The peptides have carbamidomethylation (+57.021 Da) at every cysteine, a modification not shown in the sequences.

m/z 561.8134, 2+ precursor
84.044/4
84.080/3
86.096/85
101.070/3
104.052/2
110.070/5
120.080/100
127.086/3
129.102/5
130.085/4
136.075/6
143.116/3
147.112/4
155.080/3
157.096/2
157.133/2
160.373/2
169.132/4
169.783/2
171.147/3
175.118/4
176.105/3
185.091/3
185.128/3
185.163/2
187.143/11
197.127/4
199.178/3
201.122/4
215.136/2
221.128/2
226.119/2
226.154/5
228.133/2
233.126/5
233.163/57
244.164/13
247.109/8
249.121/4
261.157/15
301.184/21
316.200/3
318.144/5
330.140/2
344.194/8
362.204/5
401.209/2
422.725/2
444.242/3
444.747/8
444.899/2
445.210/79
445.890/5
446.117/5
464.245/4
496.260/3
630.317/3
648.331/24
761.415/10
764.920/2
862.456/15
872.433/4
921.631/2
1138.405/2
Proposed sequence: LFTISPYGPK [99%]
PTMs: none
Chemical formula: C55H83N11O14
Calculated mass: 1121.6121 Da
Matched intensity: 71%
Bonds covered: 7 of 9
Measured neutral mass: 1121.612 Da
Fragment assignments:
| m/z | ion |
|---|---|
| 84.080 | immonium K-NH3 |
| 86.096 | immonium L/I |
| 120.080 | immonium F |
| 127.086 | internal-GP-CO |
| 129.102 | y1-H2O |
| 130.085 | y1-NH3 |
| 136.075 | immonium Y |
| 147.112 | y1 |
| 155.080 | internal-GP |
| 157.096 | internal-SP-CO |
| 185.091 | internal-SP |
| 187.143 | internal-TI-CO |
| 197.127 | internal-TI-H2O |
| 201.122 | internal-IS |
| 215.136 | internal-TI |
| 221.128 | internal-FT-CO |
| 226.154 | y2-H2O |
| 233.163 | a2 |
| 244.164 | y2 |
| 249.121 | internal-FT |
| 261.157 | b2 |
| 301.184 | y3 |
| 318.144 | internal-PYG |
| 344.194 | b3-H2O |
| 362.204 | b3 |
| 422.725 | y8-H2O^2 |
| 464.245 | y4 |
| 496.260 | y9-H2O^2 |
| 630.317 | y6-H2O |
| 648.331 | y6 |
| 761.415 | y7 |
| 862.456 | y8 |

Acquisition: Enzymatic digestion was performed using trypsin. Spectra were acquired by HCD fragmentation; the instrument was Q Exactive.